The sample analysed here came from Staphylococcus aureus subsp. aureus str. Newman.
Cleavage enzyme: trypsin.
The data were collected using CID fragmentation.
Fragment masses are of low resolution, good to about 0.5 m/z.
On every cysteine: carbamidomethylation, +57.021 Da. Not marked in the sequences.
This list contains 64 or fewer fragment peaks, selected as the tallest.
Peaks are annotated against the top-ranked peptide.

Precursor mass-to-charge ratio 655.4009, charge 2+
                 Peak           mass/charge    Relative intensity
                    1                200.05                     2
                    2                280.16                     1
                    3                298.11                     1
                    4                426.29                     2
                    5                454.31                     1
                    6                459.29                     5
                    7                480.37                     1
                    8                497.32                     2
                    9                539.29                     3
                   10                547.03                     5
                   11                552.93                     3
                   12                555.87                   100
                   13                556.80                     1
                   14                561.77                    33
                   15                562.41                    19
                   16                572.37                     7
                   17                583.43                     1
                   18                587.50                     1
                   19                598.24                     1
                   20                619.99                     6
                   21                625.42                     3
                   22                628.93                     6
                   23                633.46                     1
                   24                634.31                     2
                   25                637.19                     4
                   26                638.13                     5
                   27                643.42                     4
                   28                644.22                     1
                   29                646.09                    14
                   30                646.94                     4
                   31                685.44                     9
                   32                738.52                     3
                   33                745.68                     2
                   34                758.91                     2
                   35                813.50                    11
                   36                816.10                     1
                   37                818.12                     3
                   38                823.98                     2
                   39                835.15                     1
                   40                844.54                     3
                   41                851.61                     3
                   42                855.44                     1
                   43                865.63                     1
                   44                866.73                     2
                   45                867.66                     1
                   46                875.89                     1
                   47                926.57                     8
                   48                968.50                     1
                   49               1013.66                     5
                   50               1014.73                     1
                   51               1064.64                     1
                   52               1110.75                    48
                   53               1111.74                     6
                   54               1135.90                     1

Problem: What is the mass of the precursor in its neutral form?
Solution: First m/z − 1.00728, then × 2: 1308.787 Da.

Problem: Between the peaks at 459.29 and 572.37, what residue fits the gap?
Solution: Subtraction gives 113.08, which matches the residue mass of leucine or isoleucine (L/I) (113.08).

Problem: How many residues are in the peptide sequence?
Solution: 12 residues long.

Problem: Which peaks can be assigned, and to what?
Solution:
459.29  y4
572.37  y5
685.44  y6
813.50  y7
926.57  y8
1013.66  y9
1110.75  y10
555.87  y10^2
619.99  y11^2
625.42  b6
738.52  b7
851.61  b8
426.29  b8^2
1064.64  b10
547.03  y10-H2O^2
646.09  parent-H2O^2
1014.73  y9 13C
1111.74  y10 13C

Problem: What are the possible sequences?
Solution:
1. AKPSLQIINVAR (very high, 99%)

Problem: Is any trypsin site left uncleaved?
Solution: No, none.

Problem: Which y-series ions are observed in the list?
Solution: y4, y5, y6, y7, y8, y9, y10 and y11.

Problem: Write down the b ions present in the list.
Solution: b6, b7, b8 and b10.